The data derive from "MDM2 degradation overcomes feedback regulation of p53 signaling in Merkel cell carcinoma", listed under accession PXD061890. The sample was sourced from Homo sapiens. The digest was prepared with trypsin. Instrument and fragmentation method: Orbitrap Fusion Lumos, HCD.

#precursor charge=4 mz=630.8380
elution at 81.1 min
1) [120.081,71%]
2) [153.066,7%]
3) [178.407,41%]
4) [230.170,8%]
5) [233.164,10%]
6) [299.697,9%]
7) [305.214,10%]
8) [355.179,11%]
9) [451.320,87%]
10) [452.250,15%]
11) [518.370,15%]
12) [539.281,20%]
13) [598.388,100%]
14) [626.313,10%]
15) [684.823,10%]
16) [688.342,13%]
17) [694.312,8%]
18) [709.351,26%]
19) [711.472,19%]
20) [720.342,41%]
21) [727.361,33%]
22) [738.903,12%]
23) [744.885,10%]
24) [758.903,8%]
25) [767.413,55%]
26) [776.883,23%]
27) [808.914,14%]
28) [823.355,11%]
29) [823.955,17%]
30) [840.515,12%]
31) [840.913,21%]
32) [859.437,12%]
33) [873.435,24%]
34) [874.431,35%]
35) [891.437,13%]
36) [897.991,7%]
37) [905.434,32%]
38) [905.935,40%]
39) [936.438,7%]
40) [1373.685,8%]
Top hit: (+304.21)-M(+15.99)SSTFIGNSTAIQELFK(+304.21) plus a sodium ion in place of a proton (+21.982 Da), site not determined (very likely)
Protein: Tubulin beta-3 chain (TUBB3, Q13509) | Residues: 363-379
Fragment ions: 120.081 = imm(F) | 299.697 = y2^2 | 305.214 = intact tag | 451.320 = y1 | 452.250 = b1 | 539.281 = b2 | 598.388 = y2 | 626.313 = b3 | 709.351 = b4-H2O | 711.472 = y3 | 727.361 = b4 | 738.903 = y10^2 | 758.903 = y11-NH3^2 | 767.413 = y11^2 | 823.955 = y12^2 | 874.431 = b5